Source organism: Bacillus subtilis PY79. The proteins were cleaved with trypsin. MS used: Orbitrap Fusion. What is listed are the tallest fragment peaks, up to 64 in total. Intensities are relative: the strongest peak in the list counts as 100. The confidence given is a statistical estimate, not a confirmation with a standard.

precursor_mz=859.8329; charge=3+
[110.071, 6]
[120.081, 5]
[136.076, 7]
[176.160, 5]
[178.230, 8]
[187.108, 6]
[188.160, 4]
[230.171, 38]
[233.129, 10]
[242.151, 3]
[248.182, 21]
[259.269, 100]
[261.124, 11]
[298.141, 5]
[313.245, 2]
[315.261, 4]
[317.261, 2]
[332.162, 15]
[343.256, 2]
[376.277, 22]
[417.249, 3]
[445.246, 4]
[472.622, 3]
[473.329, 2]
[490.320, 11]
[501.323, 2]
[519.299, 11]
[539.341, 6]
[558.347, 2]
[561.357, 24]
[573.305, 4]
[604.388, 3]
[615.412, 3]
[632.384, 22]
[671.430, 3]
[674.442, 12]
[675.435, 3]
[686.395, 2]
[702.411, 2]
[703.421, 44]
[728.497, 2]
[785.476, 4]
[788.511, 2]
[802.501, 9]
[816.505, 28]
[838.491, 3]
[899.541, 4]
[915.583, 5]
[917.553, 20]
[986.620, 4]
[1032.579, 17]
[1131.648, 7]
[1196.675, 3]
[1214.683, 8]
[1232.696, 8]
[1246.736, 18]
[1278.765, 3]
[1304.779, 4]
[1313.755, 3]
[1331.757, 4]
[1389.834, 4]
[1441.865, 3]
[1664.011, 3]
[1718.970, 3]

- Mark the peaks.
  136.076: Imm-Y
230.171: whole tag
233.129: PY-28 internal
242.151: LQ internal
261.124: PY internal
332.162: PYA internal
376.277: y_1
445.246: PYAL internal
490.320: y_2
519.299: b_3
561.357: y_3
573.305: PYALQ internal
604.388: a_4
632.384: b_4
674.442: y_4
703.421: b_5
785.476: y_5-17
788.511: a_6
802.501: y_5
816.505: b_6
899.541: b_7-18
915.583: y_6
917.553: b_7
986.620: y_7
1032.579: b_8
1131.648: b_9
1214.683: b_10-18
1232.696: b_10
1246.736: y_9
1313.755: b_11-18
1331.757: b_11

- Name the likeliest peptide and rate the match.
    (tmt)-TSTIALTN(deam)VTVPYALQIANK(tmt) | 99%

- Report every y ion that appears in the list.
  y1, y2, y3, y4, y5, y6, y7 and y9.

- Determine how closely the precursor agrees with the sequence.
  The computed m/z is 859.8350; the error is therefore -2.4 ppm.

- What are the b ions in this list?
  b3, b4, b5, b6, b7, b8, b9, b10 and b11.

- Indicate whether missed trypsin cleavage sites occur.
  None were missed.